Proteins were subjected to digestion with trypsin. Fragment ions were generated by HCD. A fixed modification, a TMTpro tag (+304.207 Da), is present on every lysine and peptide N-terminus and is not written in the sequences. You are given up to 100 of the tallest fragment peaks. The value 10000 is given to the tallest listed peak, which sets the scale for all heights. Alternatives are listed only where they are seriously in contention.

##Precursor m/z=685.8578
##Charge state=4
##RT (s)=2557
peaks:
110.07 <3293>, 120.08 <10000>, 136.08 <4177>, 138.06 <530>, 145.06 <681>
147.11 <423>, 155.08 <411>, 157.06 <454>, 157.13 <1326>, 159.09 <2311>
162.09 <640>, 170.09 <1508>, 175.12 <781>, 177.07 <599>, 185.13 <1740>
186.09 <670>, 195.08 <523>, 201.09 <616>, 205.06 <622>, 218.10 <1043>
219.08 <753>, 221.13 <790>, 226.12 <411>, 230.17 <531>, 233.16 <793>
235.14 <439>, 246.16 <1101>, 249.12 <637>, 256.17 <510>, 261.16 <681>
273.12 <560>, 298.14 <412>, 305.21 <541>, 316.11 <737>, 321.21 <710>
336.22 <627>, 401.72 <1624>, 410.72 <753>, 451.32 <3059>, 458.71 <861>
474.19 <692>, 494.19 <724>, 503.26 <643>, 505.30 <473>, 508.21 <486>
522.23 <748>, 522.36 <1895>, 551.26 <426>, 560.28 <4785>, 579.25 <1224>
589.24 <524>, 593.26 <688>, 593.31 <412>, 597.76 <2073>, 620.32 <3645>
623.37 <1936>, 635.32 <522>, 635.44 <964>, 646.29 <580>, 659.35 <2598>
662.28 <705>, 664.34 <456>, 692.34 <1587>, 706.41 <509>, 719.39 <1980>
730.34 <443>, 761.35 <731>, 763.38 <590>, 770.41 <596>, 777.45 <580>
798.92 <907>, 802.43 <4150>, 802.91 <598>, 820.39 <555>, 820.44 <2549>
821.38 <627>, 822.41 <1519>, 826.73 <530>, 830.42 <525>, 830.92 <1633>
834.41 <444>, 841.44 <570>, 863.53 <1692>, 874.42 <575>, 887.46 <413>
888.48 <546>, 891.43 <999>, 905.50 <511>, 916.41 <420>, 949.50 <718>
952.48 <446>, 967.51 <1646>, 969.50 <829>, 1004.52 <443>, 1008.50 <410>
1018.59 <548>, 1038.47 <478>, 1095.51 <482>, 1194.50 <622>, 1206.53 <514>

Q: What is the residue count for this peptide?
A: 20 residues.

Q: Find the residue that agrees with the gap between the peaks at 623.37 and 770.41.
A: The observed gap, 147.04, agrees with the residue mass of methionine (M) with oxidation, 147.04.

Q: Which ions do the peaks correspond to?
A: 451.32 y1 +K, 623.37 y3 +GD, 770.41 y4 +M[+15.9949], 841.44 y5 +A, 969.50 y6 +Q, 830.92 y13^2, 887.46 y14^2 +I, 505.30 b2 +AE, 620.32 b3 +D, 719.39 b4 +V, 820.44 b5 +T, 967.51 b6 +F, 706.41 y4-CH4SO, 777.45 y5-CH4SO, 905.50 y6-CH4SO, 952.48 y6-NH3, 1018.59 y7-CH4SO, 798.92 y13-CH4SO^2, 822.41 y13-NH3^2, 802.43 b5-H2O, 949.50 b6-H2O, 522.23 PDTHA internal, 635.32 PDTHAI internal, 110.07 immonium H, 120.08 immonium F, 305.21 cleaved tag

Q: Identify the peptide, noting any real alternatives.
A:
* AEDVTFIGPDTHAIQAM[+15.9949]GDK, probability 99%

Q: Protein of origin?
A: Propionyl-CoA carboxylase alpha chain, mitochondrial (Pcca, Q91ZA3), residues 154 to 173.

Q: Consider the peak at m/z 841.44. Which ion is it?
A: The peak at m/z 841.44 is y5: the last 5 residues (AMGDK), charge 1+.

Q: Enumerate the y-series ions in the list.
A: y1, y3, y4, y5, y6, y13 and y14.

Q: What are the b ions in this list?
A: b2, b3, b4, b5 and b6.